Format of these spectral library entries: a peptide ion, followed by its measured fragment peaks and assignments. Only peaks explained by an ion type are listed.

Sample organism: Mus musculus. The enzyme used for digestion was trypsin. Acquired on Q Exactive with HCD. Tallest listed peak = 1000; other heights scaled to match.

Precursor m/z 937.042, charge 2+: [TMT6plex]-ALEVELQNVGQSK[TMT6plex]
101.071 = 38 [imm. Q]
229.118 = 30 [int EV]
230.170 = 1000 [whole tag]
242.149 = 24 [int LQ]
243.133 = 30 [int LE]
273.212 = 219 [a1]
301.207 = 524 [b1]
376.275 = 280 [y1]
386.295 = 108 [a2]
414.290 = 334 [b2]
463.306 = 339 [y2]
515.338 = 134 [a3]
543.333 = 776 [b3]
574.339 = 32 [y3-NH3]
591.365 = 111 [y3]
614.405 = 72 [a4]
631.361 = 30 [y4-NH3]
642.401 = 356 [b4]
648.386 = 569 [y4]
743.448 = 96 [a5]
747.454 = 207 [y5]
771.443 = 661 [b5]
844.469 = 50 [y6-NH3]
856.533 = 43 [a6]
861.497 = 256 [y6]
884.526 = 263 [b6]
928.036 = 69 [parent-H2O++]
928.527 = 122 [parent-NH3++]
971.541 = 39 [y7-H2O]
972.529 = 97 [y7-NH3]
984.594 = 29 [a7]
989.555 = 177 [y7]
1012.585 = 214 [b7]
1098.637 = 28 [a8]
1102.639 = 173 [y8]
1126.628 = 224 [b8]
1213.671 = 30 [y9-H2O]
1214.655 = 29 [y9-NH3]
1225.696 = 117 [b9]
1231.682 = 142 [y9]
1282.718 = 49 [b10]
1330.752 = 101 [y10]
1410.780 = 33 [b11]
1459.791 = 91 [y11]
1572.879 = 60 [y12]
P(correct): 0.99

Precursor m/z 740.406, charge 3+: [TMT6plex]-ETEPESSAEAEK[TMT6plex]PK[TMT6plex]
102.055 = 42 [imm. E]
230.170 = 1000 [whole tag]
331.217 = 188 [a1]
359.212 = 190 [b1]
376.275 = 142 [y1]
415.796 = 172 [y3++]
455.316 = 51 [y2-H2O]
460.259 = 106 [b2]
473.327 = 621 [y2]
480.317 = 66 [y4++]
515.835 = 183 [y5++]
561.306 = 117 [a3]
580.356 = 52 [y6++]
589.301 = 420 [b3]
702.906 = 76 [y9++]
734.401 = 85 [parent-H2O+++]
815.398 = 78 [b5]
815.954 = 268 [y11++]
830.582 = 48 [y3]
873.940 = 156 [b12++]
902.426 = 48 [b6]
930.995 = 58 [y13++]
959.623 = 48 [y4]
989.452 = 57 [b7]
1030.659 = 76 [y5]
1060.497 = 63 [b8]
1159.706 = 49 [y6]
1189.536 = 93 [b9]
1389.625 = 76 [b11]
P(correct): 0.99

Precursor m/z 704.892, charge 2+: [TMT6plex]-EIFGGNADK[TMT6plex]
102.055 = 34 [imm. E]
120.081 = 68 [imm. F]
230.170 = 1000 [whole tag]
331.217 = 181 [a1]
359.212 = 580 [b1]
376.275 = 651 [y1]
444.301 = 115 [a2]
472.296 = 264 [b2]
491.301 = 73 [y2]
562.343 = 72 [y3]
591.367 = 52 [a3]
619.364 = 126 [b3]
648.388 = 35 [a4]
676.384 = 93 [b4]
696.379 = 29 [parent-NH3++]
733.404 = 100 [b5]
790.424 = 180 [y6]
819.455 = 30 [a6]
847.450 = 80 [b6]
918.485 = 50 [b7]
937.491 = 162 [y7]
1033.512 = 108 [b8]
1050.575 = 103 [y8]
P(correct): 0.99

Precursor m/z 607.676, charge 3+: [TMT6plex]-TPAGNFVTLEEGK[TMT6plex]
102.055 = 77 [imm. E]
120.081 = 1000 [imm. F]
169.097 = 25 [int PA]
172.071 = 51 [int GN]
183.112 = 55 [int VT-H2O]
187.144 = 210 [int TL-CO]
201.123 = 56 [int VT]
215.138 = 138 [int TL]
217.151 = 23 [y2++]
230.170 = 703 [whole tag]
243.133 = 57 [int LE]
303.222 = 41 [a1]
331.217 = 194 [b1]
340.162 = 36 [int PAGN]
376.275 = 335 [y1]
416.270 = 48 [y2-NH3]
433.296 = 603 [y2]
499.306 = 136 [b3]
544.328 = 61 [y3-H2O]
556.328 = 131 [b4]
562.342 = 362 [y3]
642.376 = 88 [a5]
670.370 = 802 [b5]
673.371 = 88 [y4-H2O]
691.380 = 294 [y4]
697.384 = 57 [y11++]
789.444 = 183 [a6]
804.464 = 92 [y5]
817.438 = 380 [b6]
888.511 = 35 [a7]
905.512 = 139 [y6]
916.505 = 69 [b7]
999.542 = 112 [b8-H2O]
1017.555 = 50 [b8]
P(correct): 0.99